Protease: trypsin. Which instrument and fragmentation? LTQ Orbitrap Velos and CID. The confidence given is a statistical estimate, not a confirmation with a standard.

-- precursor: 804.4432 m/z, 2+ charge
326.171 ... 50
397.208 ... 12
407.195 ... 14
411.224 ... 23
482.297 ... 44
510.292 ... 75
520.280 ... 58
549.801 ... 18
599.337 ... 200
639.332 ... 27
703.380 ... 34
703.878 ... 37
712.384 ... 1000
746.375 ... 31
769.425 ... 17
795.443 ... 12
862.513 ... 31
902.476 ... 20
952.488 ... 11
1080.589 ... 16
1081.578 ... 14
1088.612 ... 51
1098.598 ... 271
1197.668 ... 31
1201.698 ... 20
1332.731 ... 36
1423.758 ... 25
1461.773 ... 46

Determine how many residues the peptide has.
Residue count: 14.

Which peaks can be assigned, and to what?
407.195 is y3, 520.280 is y4, 746.375 is y6, 902.476 is y7, 1098.598 is y9, 549.801 is y9^2+, 1197.668 is y10, 599.337 is y10^2+, 1423.758 is y12, 712.384 is y12^2+, 411.224 is b4, 510.292 is b5, 862.513 is b8, 1088.612 is b10, 1201.698 is b11, 1332.731 is b12, 1461.773 is b13, 1080.589 is y9-H2O, 1081.578 is y9-NH3, 703.380 is y12-H2O^2+, 482.297 is a5, 795.443 is p-H2O^2+, 326.171 is internal-PQ[Deamidated]V, 703.878 is y12-H2O^2+ isotope

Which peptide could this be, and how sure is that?
ALPQ[Deamidated]VPVRPELMEK (prob. 98%)

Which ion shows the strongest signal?
m/z 712.384, ion y12^2+, the last 12 residues (PQVPVRPELMEK), charge 2+.

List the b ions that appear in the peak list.
b4, b5, b8, b10, b11, b12 and b13.